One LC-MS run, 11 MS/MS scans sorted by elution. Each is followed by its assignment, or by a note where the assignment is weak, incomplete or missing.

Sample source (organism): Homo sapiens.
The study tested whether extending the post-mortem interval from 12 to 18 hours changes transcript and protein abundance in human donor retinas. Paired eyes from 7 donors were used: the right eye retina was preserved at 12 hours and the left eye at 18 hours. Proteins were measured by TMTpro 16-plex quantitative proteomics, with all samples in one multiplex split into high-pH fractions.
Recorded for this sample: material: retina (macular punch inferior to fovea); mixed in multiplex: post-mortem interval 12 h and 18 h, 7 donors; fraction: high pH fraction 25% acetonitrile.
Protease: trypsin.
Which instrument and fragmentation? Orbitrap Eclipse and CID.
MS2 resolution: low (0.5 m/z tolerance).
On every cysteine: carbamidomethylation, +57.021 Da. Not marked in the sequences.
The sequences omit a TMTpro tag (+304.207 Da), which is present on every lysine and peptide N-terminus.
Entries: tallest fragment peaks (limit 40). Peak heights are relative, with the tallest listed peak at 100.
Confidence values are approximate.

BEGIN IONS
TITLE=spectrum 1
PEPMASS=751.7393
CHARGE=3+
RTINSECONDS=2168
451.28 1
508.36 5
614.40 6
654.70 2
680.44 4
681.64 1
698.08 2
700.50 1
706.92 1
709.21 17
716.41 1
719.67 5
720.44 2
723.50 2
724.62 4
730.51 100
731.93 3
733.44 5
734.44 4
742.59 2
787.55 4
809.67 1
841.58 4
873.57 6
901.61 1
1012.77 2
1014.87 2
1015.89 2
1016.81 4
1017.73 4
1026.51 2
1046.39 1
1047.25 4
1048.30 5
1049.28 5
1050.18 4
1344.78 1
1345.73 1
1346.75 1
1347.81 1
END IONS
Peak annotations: 508.36 -> y2 +GK, 680.44 -> y4 +GD, 614.40 -> y6^2 +KD, 1026.51 -> b7, 787.55 -> b9^2 +KD, 873.57 -> b11^2 +GD, 681.64 -> y4+i
Proposed peptides:
1. M(+15.99)LM(+15.99)AAGDKDGDGK (90%)

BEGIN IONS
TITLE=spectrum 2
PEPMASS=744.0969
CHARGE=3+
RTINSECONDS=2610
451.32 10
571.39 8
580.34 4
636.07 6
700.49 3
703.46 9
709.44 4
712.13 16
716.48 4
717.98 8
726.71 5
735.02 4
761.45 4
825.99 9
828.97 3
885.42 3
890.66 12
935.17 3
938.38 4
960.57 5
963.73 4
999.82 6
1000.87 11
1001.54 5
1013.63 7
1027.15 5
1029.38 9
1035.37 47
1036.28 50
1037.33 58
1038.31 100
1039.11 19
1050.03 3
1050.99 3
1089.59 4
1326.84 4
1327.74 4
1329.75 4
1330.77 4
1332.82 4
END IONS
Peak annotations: 451.32 -> y1 +K, 580.34 -> y2 +E, 709.44 -> y3 +E, 571.39 -> y4^2 +K, 636.07 -> y5^2 +E, 700.49 -> y6^2 +E, 828.97 -> y8^2 +EQ, 885.42 -> y9^2 +L, 935.17 -> y10^2 +V, 703.46 -> b4, 960.57 -> b6 +QE, 1089.59 -> b7 +E, 761.45 -> b8^2 +K, 825.99 -> b9^2 +E, 890.66 -> b10^2 +E
Proposed peptides:
1. GVLEQEEKEEK (90%)

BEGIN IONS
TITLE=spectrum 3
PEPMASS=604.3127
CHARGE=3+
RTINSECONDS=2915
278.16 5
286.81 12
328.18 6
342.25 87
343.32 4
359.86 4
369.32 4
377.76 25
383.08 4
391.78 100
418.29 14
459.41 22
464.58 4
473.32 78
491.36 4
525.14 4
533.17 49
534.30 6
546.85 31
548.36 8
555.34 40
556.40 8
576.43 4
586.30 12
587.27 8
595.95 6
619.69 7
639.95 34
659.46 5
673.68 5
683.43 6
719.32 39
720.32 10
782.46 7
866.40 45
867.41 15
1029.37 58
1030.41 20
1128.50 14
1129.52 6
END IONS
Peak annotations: 533.17 -> y4, 719.32 -> y6 +DA, 866.40 -> y7 +F, 1029.37 -> y8 +Y, 1128.50 -> y9 +V, 418.29 -> b1 +L, 555.34 -> b2 +H, 278.16 -> b2^2, 683.43 -> b3 +Q, 342.25 -> b3^2, 782.46 -> b4 +V, 391.78 -> b4^2, 473.32 -> b5^2 +Y, 546.85 -> b6^2 +F, 639.95 -> b8^2 +DA, 586.30 -> y5-H2O, 534.30 -> y4+i, 556.40 -> b2+i, 720.32 -> y6+i, 867.41 -> y7+i, 1030.41 -> y8+i, 1129.52 -> y9+i
Proposed peptides:
1. LHQVYFDAPTCR (99%)

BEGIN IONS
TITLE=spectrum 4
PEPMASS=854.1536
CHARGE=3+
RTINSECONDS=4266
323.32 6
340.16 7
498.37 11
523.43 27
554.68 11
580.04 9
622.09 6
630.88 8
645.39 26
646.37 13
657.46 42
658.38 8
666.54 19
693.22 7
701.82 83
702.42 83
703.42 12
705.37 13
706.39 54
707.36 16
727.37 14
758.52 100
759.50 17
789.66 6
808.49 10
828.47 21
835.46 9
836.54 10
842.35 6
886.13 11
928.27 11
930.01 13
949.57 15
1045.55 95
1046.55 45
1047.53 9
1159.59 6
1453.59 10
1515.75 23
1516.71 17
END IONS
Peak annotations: 706.39 -> y4, 835.46 -> y5 +E, 1045.55 -> y7 +PL, 523.43 -> y7^2, 580.04 -> y8^2 +L, 1159.59 -> b8, 630.88 -> b9^2 +T, 666.54 -> b10^2 +A, 1515.75 -> b12 +AL, 758.52 -> b12^2, 928.27 -> b15^2 +PLE, 622.09 -> b9-H2O^2, 657.46 -> b10-H2O^2, 701.82 -> b11^2 or y11^2, 707.36 -> y4+i, 1046.55 -> y7+i, 1516.71 -> b12+i
Proposed peptides:
1. EVGELQAQTAALPLEPASK (90%)

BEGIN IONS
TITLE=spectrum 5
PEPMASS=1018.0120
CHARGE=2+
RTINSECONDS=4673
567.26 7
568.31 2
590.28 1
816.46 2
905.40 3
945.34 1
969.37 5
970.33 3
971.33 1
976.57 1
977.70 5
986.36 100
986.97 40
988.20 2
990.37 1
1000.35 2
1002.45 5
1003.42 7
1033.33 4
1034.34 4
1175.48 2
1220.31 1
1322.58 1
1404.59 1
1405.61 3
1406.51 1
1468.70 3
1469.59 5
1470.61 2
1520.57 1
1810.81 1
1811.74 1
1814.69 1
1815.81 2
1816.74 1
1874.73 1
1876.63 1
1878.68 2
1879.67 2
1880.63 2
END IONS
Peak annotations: 590.28 -> y5, 1002.45 -> y9, 1468.70 -> y13, 567.26 -> b2 +FD, 1033.33 -> b6, 568.31 -> b2+i
Proposed peptides:
1. FDM(+15.99)FGDGELLTQVSR (90%)

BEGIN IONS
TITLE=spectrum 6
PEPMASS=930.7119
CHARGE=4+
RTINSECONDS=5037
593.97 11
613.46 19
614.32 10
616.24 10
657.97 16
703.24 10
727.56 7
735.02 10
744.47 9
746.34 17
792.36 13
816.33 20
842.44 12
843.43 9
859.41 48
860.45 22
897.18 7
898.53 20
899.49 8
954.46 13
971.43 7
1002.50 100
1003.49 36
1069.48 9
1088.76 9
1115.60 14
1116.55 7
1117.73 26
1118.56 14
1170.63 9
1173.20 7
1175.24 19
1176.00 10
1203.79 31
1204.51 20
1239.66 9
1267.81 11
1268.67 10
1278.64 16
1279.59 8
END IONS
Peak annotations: 616.24 -> y6, 703.24 -> y7 +S, 1204.51 -> y13, 898.53 -> y20^2, 1069.48 -> y23^2 +ILD, 1117.73 -> y24^2 +P, 1175.24 -> y25^2 +D, 1203.79 -> y26^2 +G, 1267.81 -> y28^2 +GA, 971.43 -> b7, 1002.50 -> b19-H2O^2 or y11-NH3
Proposed peptides:
1. SPPWAGAGGTGAGDPILDPGLGLGPGQASASSPDDGGR (90%)

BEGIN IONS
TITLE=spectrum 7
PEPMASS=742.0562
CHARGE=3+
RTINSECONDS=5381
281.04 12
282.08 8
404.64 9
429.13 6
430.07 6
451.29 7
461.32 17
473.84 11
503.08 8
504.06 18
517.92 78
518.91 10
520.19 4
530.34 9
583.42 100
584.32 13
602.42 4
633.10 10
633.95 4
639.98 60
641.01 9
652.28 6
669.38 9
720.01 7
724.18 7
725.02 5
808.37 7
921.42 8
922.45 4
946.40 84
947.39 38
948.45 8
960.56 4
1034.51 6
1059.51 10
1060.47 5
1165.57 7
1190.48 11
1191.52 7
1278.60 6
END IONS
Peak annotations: 504.06 -> y4, 946.40 -> y8, 473.84 -> y8^2, 1059.51 -> y9 +L, 530.34 -> y9^2, 1190.48 -> y10 +M, 652.28 -> y11^2 +I, 808.37 -> b4, 404.64 -> b4^2, 921.42 -> b5 +I, 461.32 -> b5^2, 1034.51 -> b6 +I, 517.92 -> b6^2, 1165.57 -> b7 +M, 583.42 -> b7^2, 1278.60 -> b8 +L, 639.98 -> b8^2, 922.45 -> b5+i, 947.39 -> y8+i, 1060.47 -> y9+i, 1191.52 -> y10+i
Proposed peptides:
1. ELNM(+15.99)IIMLPDETTDLR (90%)

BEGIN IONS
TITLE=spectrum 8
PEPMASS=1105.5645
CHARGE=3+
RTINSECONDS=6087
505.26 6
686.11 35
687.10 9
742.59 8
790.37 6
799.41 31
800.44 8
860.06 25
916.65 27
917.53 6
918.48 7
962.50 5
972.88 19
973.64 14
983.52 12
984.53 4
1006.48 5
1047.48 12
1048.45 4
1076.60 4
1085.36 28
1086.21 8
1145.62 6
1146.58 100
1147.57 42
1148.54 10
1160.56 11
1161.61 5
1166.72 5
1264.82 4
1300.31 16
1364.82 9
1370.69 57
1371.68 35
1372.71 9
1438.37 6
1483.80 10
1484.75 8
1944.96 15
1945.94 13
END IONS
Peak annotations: 505.26 -> y4, 790.37 -> y7 +DGI, 918.48 -> y8 +Q, 1047.48 -> y9 +E, 1160.56 -> y10 +L, 1370.69 -> y12 +PI, 686.11 -> y12^2, 1483.80 -> y13 +L, 742.59 -> y13^2, 799.41 -> y14^2 +L, 1085.36 -> y19^2, 1166.72 -> y20^2 +Y, 983.52 -> b6, 1146.58 -> b7 +Y, 860.06 -> b12^2, 916.65 -> b13^2 +L, 1944.96 -> b14 +L, 972.88 -> b14^2, 984.53 -> b6+i, 1048.45 -> y9+i, 1147.57 -> b7+i, 1161.61 -> y10+i, 1371.68 -> y12+i, 1484.75 -> y13+i, 1945.94 -> b14+i
Proposed peptides:
1. ESGLEYYPPSQYLLPILEQDGIENSR (90%)

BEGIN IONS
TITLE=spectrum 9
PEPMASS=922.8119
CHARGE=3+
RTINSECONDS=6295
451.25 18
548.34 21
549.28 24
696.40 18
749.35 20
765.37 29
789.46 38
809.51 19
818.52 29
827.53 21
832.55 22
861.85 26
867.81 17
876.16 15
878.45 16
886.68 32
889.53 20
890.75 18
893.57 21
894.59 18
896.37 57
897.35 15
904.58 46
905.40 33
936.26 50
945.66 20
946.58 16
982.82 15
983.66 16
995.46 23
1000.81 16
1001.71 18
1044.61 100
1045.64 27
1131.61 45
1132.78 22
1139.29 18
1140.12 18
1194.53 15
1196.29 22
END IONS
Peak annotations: 549.28 -> y5, 765.37 -> y7 +SE, 896.37 -> y8 +M, 995.46 -> y9 +V, 818.52 -> y15^2, 861.85 -> y16^2 +S, 832.55 -> b5, 945.66 -> b6 +I, 1044.61 -> b7 +V, 1131.61 -> b8 +S, 886.68 -> b14^2, 936.26 -> b15^2 +V, 1001.71 -> b16^2 +M, 1194.53 -> b20^2, 809.51 -> y15-H2O^2, 897.35 -> y8+i, 1045.64 -> b7+i, 1132.78 -> b8+i
Proposed peptides:
1. LVEEGIVSPSDLDLVMSEGLGM(+15.99)R (85%)
2. anything else (15%)

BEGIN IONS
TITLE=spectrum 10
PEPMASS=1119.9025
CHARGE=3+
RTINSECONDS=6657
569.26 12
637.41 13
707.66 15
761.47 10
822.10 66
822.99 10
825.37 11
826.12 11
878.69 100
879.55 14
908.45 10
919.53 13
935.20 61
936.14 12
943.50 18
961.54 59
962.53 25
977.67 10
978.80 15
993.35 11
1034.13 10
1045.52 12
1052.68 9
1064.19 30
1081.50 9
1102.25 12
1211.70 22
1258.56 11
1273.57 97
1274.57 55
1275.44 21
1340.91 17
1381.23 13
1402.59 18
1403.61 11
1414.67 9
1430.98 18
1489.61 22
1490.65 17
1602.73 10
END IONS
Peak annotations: 825.37 -> y6, 1045.52 -> y8 +GY, 1273.57 -> y10 +PM, 637.41 -> y10^2, 1402.59 -> y11 +E, 1489.61 -> y12 +S, 1602.73 -> y13 +I, 761.47 -> b4, 961.54 -> b6 +SL, 1414.67 -> b10, 822.10 -> b12^2 +DI, 878.69 -> b13^2 +I, 935.20 -> b14^2 +I, 978.80 -> b15^2 +S, 1340.91 -> b21^2, 943.50 -> b6-H2O, 1034.13 -> b16-H2O^2, 962.53 -> b6+i, 1274.57 -> y10+i, 1403.61 -> y11+i, 1490.65 -> y12+i
Proposed peptides:
1. VEEVSLPEQVDIIISEPMGYM(+15.99)LFNER (85%)
2. anything else (15%)

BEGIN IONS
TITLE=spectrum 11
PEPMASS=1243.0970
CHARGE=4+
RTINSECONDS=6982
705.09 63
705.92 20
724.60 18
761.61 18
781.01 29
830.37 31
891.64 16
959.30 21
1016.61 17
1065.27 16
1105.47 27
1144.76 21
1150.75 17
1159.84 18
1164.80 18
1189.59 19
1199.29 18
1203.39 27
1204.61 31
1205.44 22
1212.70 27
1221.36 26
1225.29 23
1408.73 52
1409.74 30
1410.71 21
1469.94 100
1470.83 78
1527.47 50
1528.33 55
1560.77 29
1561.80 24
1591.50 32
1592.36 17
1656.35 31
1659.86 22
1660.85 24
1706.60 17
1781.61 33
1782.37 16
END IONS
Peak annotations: 1408.73 -> y11, 705.09 -> y11^2, 761.61 -> y12^2 +I, 1469.94 -> y24^2, 1527.47 -> y25^2 +D, 1591.50 -> y26^2 +Q, 1105.47 -> b7, 1204.61 -> b8 +V, 1560.77 -> b11 +QDI, 781.01 -> b11^2, 1659.86 -> b12 +V, 830.37 -> b12^2, 1016.61 -> b15^2 +EQD, 1781.61 -> b28^2, 1205.44 -> b8+i, 1409.74 -> y11+i, 1561.80 -> b11+i, 1660.85 -> b12+i
Proposed peptides:
1. LNELDSEVQDIVEQDPGQAQEWM(+15.99)DNLMIPFQQYQQVSQR (55%)
2. LNELDSEVQDIVEQDPGQAQEWMDNLM(+15.99)IPFQQYQQVSQR (35%)